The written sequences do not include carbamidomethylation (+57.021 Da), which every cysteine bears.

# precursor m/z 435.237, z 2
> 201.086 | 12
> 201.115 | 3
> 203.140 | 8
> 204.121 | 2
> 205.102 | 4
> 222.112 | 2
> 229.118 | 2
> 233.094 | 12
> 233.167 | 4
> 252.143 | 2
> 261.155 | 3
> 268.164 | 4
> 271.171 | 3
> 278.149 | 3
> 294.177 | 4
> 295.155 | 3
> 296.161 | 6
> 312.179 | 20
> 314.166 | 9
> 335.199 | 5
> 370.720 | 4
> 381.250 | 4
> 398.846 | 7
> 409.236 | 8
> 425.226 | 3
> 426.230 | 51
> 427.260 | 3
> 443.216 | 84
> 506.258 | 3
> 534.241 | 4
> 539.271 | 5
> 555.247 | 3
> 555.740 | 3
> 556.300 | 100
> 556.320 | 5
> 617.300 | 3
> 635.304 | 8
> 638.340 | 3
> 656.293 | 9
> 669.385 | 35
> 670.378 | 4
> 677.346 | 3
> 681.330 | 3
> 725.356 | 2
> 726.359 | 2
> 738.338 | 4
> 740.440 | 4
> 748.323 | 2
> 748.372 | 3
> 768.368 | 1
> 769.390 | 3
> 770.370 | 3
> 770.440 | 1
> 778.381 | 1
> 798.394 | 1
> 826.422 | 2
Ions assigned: 201.086 is b2; 295.155 is y2-NH3; 296.161 is b3-H2O; 312.179 is y2; 314.166 is b3; 335.199 is y5++; 370.720 is y6++; 426.230 is p-H2O++; 427.260 is b4; 443.216 is y3; 539.271 is y4-NH3; 556.300 is y4; 669.385 is y5; 677.346 is b6-H2O
Matches:
1) EAILMHR (confidence 99%)
Modified residues: none
Calculated monoisotopic mass: 868.4589 Da
Bond coverage: 5 of 6
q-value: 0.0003
Order not shown by the fragments: H6-R7

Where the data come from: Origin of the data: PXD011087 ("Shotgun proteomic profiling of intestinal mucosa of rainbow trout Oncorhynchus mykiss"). The biological material was derived from Oncorhynchus mykiss. Experimental condition: material: posterior intestinal mucosa; treatment: Yersinia ruckeri biotype 2 (A7959-11) bath exposure; time: 3 days post exposure; extract: FASP tryptic digest. Peptides were produced with trypsin as the protease. Acquisition instrument: TripleTOF 5600.